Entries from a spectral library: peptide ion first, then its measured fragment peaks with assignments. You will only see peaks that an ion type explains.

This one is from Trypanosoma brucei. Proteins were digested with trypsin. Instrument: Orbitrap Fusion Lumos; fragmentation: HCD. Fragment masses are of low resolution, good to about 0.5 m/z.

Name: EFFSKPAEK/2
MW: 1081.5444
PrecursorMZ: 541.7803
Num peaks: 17
120.14 95 immonium F
129.15 68 y1-H2O
147.15 34 y1
249.14 90 a2
258.17 20 y2-H2O
277.14 23 b2
330.29 15 y6²⁺ or y3-NH3
444.26 100 y4
445.30 16 y4+i
477.34 17 y8²⁺
493.19 14 b4-H2O
511.42 21 b4
532.57 32 prec-H2O²⁺
572.34 19 y5
659.40 45 y6
660.36 25 y6+i
806.52 47 y7
Certainty: 99%

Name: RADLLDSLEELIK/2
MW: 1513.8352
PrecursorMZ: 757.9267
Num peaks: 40
129.12 21 a1 or y1-H2O
130.10 24 y1-NH3
147.11 43 y1
228.15 6 b2
242.18 5 y2-H2O
243.16 8 y2-NH3
260.18 28 y2
326.21 4 b3-NH3
343.18 21 b3
373.32 11 y3
386.38 7 b7²⁺
428.46 3 a4
456.30 5 b4
502.37 9 y4
507.47 16 b9²⁺
569.41 10 b5
631.38 4 y5
667.47 5 b6-NH3
684.42 33 b6
685.37 9 b6+i
753.47 9 b7-H2O
771.49 25 b7
772.47 7 b7+i
831.59 5 y7
856.57 4 a8
884.59 26 b8
885.57 10 b8+i
985.62 6 a9
1013.61 40 b9
1014.61 16 b9+i
1114.64 15 a10
1125.68 7 b10-NH3
1142.68 100 b10
1143.64 52 b10+i
1238.66 4 b11-NH3
1255.74 55 b11
1256.72 32 b11+i
1340.85 16 y12-H2O or a12
1368.83 16 b12
1369.84 11 b12+i
Certainty: 99%